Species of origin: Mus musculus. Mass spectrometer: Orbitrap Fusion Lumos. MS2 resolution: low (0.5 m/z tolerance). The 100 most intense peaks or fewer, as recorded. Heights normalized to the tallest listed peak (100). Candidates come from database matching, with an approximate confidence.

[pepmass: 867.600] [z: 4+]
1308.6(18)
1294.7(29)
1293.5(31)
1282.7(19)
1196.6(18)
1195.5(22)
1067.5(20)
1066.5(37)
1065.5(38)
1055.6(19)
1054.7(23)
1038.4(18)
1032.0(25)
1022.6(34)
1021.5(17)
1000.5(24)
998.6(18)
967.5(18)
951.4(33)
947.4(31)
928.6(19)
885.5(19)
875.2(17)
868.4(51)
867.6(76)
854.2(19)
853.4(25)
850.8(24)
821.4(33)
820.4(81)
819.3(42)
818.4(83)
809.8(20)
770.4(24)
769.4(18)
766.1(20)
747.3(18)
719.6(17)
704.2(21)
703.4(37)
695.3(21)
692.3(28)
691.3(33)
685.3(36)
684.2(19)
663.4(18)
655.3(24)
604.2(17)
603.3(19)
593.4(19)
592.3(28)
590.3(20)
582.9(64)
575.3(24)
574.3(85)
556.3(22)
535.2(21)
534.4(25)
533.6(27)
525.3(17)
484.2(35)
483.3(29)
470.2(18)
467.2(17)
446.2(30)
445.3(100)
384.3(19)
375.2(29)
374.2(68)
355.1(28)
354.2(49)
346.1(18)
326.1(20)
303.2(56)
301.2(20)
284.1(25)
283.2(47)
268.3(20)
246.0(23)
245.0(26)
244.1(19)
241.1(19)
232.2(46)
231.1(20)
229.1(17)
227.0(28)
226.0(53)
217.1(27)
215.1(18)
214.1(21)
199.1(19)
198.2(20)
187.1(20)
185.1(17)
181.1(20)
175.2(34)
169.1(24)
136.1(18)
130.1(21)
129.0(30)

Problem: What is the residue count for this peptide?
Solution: Residue count: 32.

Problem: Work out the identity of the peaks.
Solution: 175.2: y1; 214.1: b2 or y2-H2O; 232.2: y2; 268.3: b5(2+); 283.2: b3-H3PO4; 303.2: y3; 374.2: y4; 445.3: y5; 446.2: y5 M+1; 484.2: b10-H3PO4(2+); 556.3: y6-H2O; 574.3: y6; 575.3: y6 M+1; 582.9: b11(2+); 592.3: b6; 691.3: b7; 703.4: y7; 704.2: y7 M+1; 818.4: y8; 819.3: y8 M+1; 820.4: b8; 821.4: b8 M+1; 853.4: b9-H3PO4; 947.4: y9; 951.4: b9; 967.5: b10-H3PO4; 1065.5: b10; 1293.5: b12; 1294.7: b12 M+1; 1308.6: b13-H3PO4

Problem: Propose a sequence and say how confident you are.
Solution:
#1 RGS(ph)PGGVEMNVELPQQEGDDDDDEDEEAAAGR, 99%

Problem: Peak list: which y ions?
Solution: y1, y2, y3, y4, y5, y6, y7, y8 and y9.